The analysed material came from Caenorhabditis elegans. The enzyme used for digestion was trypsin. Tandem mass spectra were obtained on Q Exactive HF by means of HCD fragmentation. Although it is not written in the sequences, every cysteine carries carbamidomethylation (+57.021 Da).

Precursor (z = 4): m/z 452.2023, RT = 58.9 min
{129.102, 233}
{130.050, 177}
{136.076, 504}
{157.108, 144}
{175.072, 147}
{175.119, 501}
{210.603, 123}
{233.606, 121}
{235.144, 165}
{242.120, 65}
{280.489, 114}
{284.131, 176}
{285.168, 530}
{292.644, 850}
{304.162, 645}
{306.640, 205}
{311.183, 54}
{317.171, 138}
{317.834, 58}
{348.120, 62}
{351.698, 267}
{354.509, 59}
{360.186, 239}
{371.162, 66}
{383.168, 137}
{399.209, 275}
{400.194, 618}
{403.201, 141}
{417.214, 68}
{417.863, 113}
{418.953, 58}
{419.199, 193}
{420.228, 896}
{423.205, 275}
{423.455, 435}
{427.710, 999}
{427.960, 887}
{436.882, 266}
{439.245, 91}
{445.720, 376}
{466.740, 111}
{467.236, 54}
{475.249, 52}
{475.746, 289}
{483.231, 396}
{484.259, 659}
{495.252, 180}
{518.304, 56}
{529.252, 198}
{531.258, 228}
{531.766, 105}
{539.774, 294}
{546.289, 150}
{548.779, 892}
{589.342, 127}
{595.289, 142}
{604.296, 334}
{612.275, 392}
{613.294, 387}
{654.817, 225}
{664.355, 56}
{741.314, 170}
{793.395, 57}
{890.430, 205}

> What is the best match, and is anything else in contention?
RQDT[Phospho]EEQHRLEER, probability 99%

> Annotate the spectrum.
427.710 p-H3PO4++++; 420.228 y6++; 548.779 y8++; 427.960 p-H3PO4++++ isotope; 484.259 y7++; 304.162 y2; 400.194 b3; 285.168 b2; 175.119 y1; 483.231 b4-H3PO4; 612.275 b5-H3PO4; 604.296 y9-H2O++; 539.774 y8-H2O++; 475.746 y7-NH3++; 351.698 y5++; 654.817 y10-H3PO4++; 306.640 b5-H3PO4++; 741.314 b6-H3PO4; 546.289 y4; 157.108 y1-H2O; 383.168 b3-NH3; 280.489 y6+++; 371.162 b6-H3PO4++; 242.120 b4-H3PO4++; 475.249 y7-H2O++